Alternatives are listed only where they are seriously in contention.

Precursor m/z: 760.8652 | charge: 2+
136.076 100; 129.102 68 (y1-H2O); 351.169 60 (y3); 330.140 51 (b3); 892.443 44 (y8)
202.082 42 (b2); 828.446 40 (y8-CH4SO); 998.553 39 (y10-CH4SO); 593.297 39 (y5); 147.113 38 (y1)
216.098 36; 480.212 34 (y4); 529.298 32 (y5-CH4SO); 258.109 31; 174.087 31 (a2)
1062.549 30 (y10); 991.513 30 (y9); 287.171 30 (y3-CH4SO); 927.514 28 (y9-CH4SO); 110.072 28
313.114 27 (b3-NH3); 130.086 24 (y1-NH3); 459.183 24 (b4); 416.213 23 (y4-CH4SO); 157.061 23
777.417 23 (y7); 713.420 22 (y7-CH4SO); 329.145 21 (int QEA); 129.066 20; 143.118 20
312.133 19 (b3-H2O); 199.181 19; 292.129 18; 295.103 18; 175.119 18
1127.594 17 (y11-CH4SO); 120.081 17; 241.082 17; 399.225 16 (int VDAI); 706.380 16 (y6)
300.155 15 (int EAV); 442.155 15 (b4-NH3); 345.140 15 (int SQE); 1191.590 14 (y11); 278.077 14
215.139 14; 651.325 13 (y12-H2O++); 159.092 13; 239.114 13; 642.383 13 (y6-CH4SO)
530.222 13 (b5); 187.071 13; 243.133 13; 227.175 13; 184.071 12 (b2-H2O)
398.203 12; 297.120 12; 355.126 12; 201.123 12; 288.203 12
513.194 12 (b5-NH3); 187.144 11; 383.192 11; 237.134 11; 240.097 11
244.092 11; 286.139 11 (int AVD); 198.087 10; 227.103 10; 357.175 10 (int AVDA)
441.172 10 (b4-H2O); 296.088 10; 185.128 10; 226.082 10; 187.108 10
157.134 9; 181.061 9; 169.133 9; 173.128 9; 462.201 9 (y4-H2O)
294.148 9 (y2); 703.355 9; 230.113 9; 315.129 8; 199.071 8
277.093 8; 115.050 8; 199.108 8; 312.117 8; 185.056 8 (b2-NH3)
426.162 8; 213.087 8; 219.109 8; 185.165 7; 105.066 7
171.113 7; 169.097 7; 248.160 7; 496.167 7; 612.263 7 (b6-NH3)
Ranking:
  NSQEAVDAILEGM(ox)K (near certain)
Modified residues: oxidation on M13
Chemical formula: C62H105N17O25S
Matched intensity: 57%
Cleavages seen: 12 of 13
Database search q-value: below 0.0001
From protein: Glutamate--tRNA ligase (gltX, B6EJQ3)

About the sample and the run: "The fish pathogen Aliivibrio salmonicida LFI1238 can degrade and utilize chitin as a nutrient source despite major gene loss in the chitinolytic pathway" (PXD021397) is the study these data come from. The sample originates from Aliivibrio salmonicida LFI1238. The peptides result from digestion with trypsin. Data were collected with HCD fragmentation on Q Exactive.